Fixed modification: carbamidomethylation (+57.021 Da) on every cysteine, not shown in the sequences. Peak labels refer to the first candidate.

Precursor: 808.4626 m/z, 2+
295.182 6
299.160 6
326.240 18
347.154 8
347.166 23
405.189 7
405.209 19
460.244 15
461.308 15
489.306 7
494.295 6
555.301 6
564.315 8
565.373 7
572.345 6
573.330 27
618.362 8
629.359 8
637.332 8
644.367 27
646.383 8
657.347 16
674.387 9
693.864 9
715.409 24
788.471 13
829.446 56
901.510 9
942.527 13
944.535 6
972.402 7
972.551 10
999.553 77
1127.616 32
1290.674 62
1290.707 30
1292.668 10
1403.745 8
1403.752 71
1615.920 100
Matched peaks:
| m/z | ion |
|---|---|
| 347.166 | y3 +DGR |
| 460.244 | y4 +L |
| 573.330 | y5 +L |
| 644.367 | y6 +A |
| 715.409 | y7 +A |
| 829.446 | y8 +N |
| 942.527 | y9 +L |
| 999.553 | y10 +G |
| 1127.616 | y11 +Q |
| 564.315 | y11 2+ |
| 1290.674 | y12 +Y |
| 1403.752 | y13 +I |
| 326.240 | b3 +LVI |
| 489.306 | b4 +Y |
| 674.387 | b6 +QG |
| 901.510 | b8 +LN |
| 972.551 | b9 +A |
| 555.301 | y11-H2O 2+ |
| 637.332 | y12-NH3 2+ |
| 693.864 | y13-NH3 2+ |
| 461.308 | a4 |
| 1615.920 | p |
| 405.209 | int. IYQ |
Possible identities:
1) LVIYQGLNAALLDGR [0.99]
Matched intensity: 80%
Bonds covered: 11 of 14
Precursor neutral mass: 1614.911 Da

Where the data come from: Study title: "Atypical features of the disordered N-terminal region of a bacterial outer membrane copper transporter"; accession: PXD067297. The material is from Caulobacter vibrioides NA1000. Sample details: strain: NA1000; medium: PYE. Digest: trypsin. The mass spectrometer was timsTOF Pro.